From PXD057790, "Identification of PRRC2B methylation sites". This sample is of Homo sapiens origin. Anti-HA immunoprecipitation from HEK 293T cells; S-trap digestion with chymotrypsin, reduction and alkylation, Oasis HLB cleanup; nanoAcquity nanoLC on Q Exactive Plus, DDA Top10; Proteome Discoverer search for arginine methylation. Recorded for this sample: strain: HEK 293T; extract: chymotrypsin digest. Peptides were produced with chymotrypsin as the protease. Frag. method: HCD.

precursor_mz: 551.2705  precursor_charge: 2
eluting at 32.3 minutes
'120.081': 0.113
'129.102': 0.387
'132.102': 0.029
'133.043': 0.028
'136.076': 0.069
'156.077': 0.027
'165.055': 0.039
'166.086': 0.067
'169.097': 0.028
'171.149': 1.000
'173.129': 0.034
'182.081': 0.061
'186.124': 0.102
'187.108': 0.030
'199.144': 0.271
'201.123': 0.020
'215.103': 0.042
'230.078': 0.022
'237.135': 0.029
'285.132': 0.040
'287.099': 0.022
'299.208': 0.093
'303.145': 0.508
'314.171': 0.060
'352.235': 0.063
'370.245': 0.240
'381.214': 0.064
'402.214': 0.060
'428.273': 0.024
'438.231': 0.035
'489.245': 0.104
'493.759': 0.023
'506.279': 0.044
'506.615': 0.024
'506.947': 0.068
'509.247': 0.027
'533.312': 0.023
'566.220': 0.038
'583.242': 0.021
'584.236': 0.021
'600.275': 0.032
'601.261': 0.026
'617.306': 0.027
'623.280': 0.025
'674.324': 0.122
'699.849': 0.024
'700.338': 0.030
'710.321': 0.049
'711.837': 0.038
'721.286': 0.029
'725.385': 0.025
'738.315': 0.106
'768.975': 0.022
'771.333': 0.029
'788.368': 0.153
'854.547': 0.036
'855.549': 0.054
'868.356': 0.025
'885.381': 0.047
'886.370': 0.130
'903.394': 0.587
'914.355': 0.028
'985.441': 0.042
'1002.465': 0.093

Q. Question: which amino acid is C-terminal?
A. The residue is phenylalanine (F).

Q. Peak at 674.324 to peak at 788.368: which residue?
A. The observed gap, 114.044, agrees with the residue mass of asparagine (N), 114.043.

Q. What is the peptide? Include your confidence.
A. {"VVDNGQSVHF": "99%"}

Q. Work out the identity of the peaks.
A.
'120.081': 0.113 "Imm-F"
'129.102': 0.387 "n/a"
'132.102': 0.029 "n/a"
'133.043': 0.028 "n/a"
'136.076': 0.069 "n/a"
'156.077': 0.027 "n/a"
'165.055': 0.039 "n/a"
'166.086': 0.067 "y1"
'169.097': 0.028 "SV-H2O internal"
'171.149': 1.000 "a2"
'173.129': 0.034 "n/a"
'182.081': 0.061 "n/a"
'186.124': 0.102 "n/a"
'187.108': 0.030 "SV internal"
'199.144': 0.271 "b2"
'201.123': 0.020 "n/a"
'215.103': 0.042 "VD internal"
'230.078': 0.022 "DN internal"
'237.135': 0.029 "VH internal"
'285.132': 0.040 "n/a"
'287.099': 0.022 "DNG internal"
'299.208': 0.093 "n/a"
'303.145': 0.508 "y2"
'314.171': 0.060 "b3"
'352.235': 0.063 "n/a"
'370.245': 0.240 "n/a"
'381.214': 0.064 "n/a"
'402.214': 0.060 "y3"
'428.273': 0.024 "n/a"
'438.231': 0.035 "n/a"
'489.245': 0.104 "y4"
'493.759': 0.023 "n/a"
'506.279': 0.044 "n/a"
'506.615': 0.024 "n/a"
'506.947': 0.068 "n/a"
'509.247': 0.027 "n/a"
'533.312': 0.023 "n/a"
'566.220': 0.038 "n/a"
'583.242': 0.021 "n/a"
'584.236': 0.021 "n/a"
'600.275': 0.032 "y5-NH3"
'601.261': 0.026 "n/a"
'617.306': 0.027 "y5"
'623.280': 0.025 "n/a"
'674.324': 0.122 "y6"
'699.849': 0.024 "n/a"
'700.338': 0.030 "n/a"
'710.321': 0.049 "n/a"
'711.837': 0.038 "n/a"
'721.286': 0.029 "n/a"
'725.385': 0.025 "n/a"
'738.315': 0.106 "n/a"
'768.975': 0.022 "n/a"
'771.333': 0.029 "n/a"
'788.368': 0.153 "y7"
'854.547': 0.036 "n/a"
'855.549': 0.054 "n/a"
'868.356': 0.025 "n/a"
'885.381': 0.047 "y8-H2O"
'886.370': 0.130 "y8-NH3"
'903.394': 0.587 "y8"
'914.355': 0.028 "n/a"
'985.441': 0.042 "y9-NH3"
'1002.465': 0.093 "y9"

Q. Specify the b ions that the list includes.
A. b2 and b3.

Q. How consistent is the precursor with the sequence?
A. Taking 551.2698 as the calculated m/z, the error equals +1.2 ppm.